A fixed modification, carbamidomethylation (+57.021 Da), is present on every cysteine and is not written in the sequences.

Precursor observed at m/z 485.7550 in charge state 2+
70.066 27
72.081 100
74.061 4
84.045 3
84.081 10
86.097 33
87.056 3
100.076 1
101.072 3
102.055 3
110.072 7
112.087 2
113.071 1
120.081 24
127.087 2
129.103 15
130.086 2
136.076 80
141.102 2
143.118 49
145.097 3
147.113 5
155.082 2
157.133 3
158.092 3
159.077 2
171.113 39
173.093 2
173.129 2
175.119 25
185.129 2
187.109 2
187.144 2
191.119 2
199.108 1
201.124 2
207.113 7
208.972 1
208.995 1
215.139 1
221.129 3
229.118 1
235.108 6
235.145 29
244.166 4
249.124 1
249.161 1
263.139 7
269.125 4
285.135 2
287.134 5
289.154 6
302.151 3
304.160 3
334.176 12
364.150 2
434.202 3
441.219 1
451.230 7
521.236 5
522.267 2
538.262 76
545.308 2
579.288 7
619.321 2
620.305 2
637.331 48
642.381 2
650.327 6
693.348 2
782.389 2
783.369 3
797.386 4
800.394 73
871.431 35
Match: VAYVSFER - 99%
Mods: none
Mass error: +3.6 ppm
Matched intensity: 77%
Backbone bonds with an ion: 7 of 7
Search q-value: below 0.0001
Neutral mass: 969.495 Da
Explained peaks: y1 +R 175.119, y2 +E 304.160, y3 +F 451.230, y4 +S 538.262, y5 +V 637.331, y6 +Y 800.394, y7 +A 871.431, b2 +VA 171.113, b3 +Y 334.176, y1-NH3 158.092, y2-NH3 287.134, y3-NH3 434.202, y4-NH3 521.236, y5-H2O 619.321, y5-NH3 620.305, y6-H2O 782.389, y6-NH3 783.369, a2 143.118, internal-VS 187.109, internal-AY-CO 207.113, internal-AY 235.108, internal-YV-CO 235.145, internal-YV 263.139, internal-SFE 364.150, imm(V) 72.081, imm(E-H2O) 84.045, imm(E) 102.055, imm(R-NH3) 112.087, imm(F) 120.081, imm(Y) 136.076

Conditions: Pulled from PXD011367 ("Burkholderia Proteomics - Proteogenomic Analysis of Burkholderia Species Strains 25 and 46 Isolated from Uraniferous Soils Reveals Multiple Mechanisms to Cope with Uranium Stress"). Sample from Burkholderia sp. H5.7(2011). Recorded for this sample: strain: SRS-46; genome: SAMN08567954; material: cells; treatment: untreated (no uranium); dose: 0 µM uranium; time: 1 day; medium: 4 M medium with 0.04% yeast extract. Protein digestion was performed with trypsin. The mass spectrometer was Q Exactive.